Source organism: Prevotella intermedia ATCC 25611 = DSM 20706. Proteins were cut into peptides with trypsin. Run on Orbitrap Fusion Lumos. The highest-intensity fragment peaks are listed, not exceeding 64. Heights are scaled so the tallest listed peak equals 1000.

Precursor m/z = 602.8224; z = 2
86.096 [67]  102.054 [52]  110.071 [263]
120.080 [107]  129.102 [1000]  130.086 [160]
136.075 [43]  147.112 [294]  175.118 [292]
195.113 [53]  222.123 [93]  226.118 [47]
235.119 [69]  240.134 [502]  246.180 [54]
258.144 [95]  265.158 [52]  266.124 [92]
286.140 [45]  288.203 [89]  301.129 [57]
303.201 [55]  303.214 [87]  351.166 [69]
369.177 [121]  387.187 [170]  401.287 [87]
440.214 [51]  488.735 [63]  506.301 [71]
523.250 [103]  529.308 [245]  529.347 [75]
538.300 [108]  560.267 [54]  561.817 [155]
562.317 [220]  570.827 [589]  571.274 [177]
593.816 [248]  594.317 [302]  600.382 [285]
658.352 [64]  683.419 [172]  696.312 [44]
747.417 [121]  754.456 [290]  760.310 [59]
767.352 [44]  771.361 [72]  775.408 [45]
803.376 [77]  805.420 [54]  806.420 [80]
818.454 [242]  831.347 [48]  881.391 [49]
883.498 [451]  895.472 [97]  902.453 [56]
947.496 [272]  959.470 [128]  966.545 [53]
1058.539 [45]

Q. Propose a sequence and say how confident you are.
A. EKEAM(+15.99)AQIIR (99%)

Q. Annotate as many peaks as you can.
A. 86.096 is L/I immonium, 102.054 is a1, 175.118 is y1, 240.134 is b2-18, 258.144 is b2, 288.203 is y2, 369.177 is b3-18, 387.187 is b3, 401.287 is y3, 440.214 is b4-18, 506.301 is y9-64(2+), 529.347 is y4, 538.300 is y9(2+), 593.816 is p-18(2+), 594.317 is p-18(2+)+i, 600.382 is y5, 683.419 is y6-64, 747.417 is y6, 754.456 is y7-64, 818.454 is y7, 883.498 is y8-64, 947.496 is y8
Probably co-isolated: RNM(+15.99)LNTGVGVK, 2+, precursor 602.83. Ions: 147.112 is y1, 246.180 is y2, 303.201 is y3, 902.453 is b8, 959.470 is b9, 1058.539 is b10